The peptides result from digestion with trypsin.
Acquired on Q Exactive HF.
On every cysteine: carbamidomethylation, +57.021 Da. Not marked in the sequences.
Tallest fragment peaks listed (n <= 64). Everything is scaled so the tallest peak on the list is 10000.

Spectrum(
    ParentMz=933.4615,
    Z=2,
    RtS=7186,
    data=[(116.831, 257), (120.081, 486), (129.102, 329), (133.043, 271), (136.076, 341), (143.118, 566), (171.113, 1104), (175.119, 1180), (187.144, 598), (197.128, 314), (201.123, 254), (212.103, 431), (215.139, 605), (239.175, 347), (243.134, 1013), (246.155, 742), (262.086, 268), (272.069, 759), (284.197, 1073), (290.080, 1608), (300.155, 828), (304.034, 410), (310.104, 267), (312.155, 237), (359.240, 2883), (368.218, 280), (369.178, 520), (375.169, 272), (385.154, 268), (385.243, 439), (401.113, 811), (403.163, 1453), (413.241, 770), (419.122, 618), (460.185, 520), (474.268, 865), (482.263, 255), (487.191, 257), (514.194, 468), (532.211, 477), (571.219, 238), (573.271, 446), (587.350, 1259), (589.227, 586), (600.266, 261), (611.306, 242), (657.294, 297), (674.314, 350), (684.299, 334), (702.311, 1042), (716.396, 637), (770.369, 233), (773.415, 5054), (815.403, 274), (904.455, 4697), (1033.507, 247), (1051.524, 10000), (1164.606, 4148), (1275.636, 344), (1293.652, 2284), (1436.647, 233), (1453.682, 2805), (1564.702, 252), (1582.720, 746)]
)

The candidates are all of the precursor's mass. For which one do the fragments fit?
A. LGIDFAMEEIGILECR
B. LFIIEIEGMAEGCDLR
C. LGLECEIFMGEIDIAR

LGLECEIFMGEIDIAR, listed as C.

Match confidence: very strong
Identified fragments: 120.081 is immonium F; 133.043 is immonium C(cam); 143.118 is a2; 171.113 is b2; 175.119 is y1; 215.139 is internal-LE-CO; 243.134 is internal-LE; 246.155 is y2; 262.086 is internal-EC-CO; 272.069 is internal-EC-H2O; 284.197 is b3; 290.080 is internal-EC; 300.155 is internal-GLE; 359.240 is y3; 385.154 is internal-LEC-H2O; 385.243 is a4; 401.113 is internal-ECE-H2O; 403.163 is internal-LEC; 413.241 is b4; 419.122 is internal-ECE; 460.185 is internal-GLEC; 474.268 is y4; 532.211 is internal-LECE; 573.271 is b5; 587.350 is y5; 674.314 is a6; 684.299 is b6-H2O; 702.311 is b6; 716.396 is y6; 773.415 is y7; 815.403 is b7; 904.455 is y8; 1033.507 is y9-H2O; 1051.524 is y9; 1164.606 is y10; 1275.636 is y11-H2O; 1293.652 is y11; 1436.647 is y12-NH3; 1453.682 is y12; 1564.702 is y13-H2O; 1582.720 is y13